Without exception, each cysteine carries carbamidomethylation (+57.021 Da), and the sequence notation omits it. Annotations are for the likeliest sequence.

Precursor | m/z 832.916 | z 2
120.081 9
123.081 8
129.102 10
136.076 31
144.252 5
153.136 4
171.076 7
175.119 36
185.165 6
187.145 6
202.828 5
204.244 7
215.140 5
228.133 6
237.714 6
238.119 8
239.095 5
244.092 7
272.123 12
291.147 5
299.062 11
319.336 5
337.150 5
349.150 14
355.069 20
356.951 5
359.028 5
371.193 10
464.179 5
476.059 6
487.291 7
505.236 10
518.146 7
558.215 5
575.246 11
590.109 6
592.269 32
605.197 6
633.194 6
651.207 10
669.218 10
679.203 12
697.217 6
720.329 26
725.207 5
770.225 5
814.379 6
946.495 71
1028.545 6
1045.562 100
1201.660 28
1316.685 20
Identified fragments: 175.119 y1, 505.236 y4, 592.269 y5, 720.329 y6, 946.495 y8, 1045.562 y9, 1201.660 y11, 1316.685 y12, 349.150 b3, 464.179 b4, 575.246 y5-17, 1028.545 y9-17, 244.092 int(QD), 272.123 int(DGV), 371.193 int(DGVV), 136.076 immonium Y
Possible identities:
1) YGQDGVVILQSSQDR - 0.99
Elemental formula: C70H113N21O26
Theoretical neutral mass: 1663.8166 Da
Neutral mass: 1663.817 Da
Order taken from the database: Y1-Q3, G5-V6, S12-D14

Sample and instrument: Species in the dataset: Homo sapiens and Mus musculus. Conditions of this sample: strain: C2 myotubes; material: myotube lysate pull-down eluate (gel band). Digestion enzyme: trypsin. MS used: Q Exactive. Fragment peaks have been charge-reduced to 1+ wherever their charge could be determined.